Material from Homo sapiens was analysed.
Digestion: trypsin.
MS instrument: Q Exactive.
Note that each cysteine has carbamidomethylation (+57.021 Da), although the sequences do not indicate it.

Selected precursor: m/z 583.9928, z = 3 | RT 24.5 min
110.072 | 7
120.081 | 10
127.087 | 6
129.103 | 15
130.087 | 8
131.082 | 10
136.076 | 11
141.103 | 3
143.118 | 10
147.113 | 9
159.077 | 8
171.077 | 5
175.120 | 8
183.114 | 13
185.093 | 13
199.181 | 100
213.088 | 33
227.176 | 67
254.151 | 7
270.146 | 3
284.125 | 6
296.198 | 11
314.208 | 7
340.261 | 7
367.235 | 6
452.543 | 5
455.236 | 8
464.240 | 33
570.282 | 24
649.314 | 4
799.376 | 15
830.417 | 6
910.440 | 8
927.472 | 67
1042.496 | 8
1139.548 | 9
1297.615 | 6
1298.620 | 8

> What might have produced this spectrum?
LLIISAPDPSNRYYK [high, 99%]

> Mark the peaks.
129.103 = y1-H2O+, 130.087 = y1-NH3+, 131.082 = int(SA-CO), 136.076 = immonium Y, 147.113 = y1+, 159.077 = int(SA), 185.093 = int(PS), 199.181 = a2+, 213.088 = int(PD), 227.176 = b2+, 284.125 = int(APD), 296.198 = int(IIS-H2O), 314.208 = int(IIS), 340.261 = b3+, 455.236 = y7-H2O++, 464.240 = y7++, 570.282 = y9++, 649.314 = y11++, 830.417 = y6+, 910.440 = y7-NH3+, 927.472 = y7+, 1042.496 = y8+, 1139.548 = y9+, 1297.615 = y11+, 1298.620 = y11+ iso1

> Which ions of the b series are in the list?
b2 and b3.

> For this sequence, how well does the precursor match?
The theoretical m/z is 583.9893, which gives an error of +6.0 ppm.

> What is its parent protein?
Sushi repeat-containing protein SRPX2 (SRPX2, O60687), residues 344 to 358.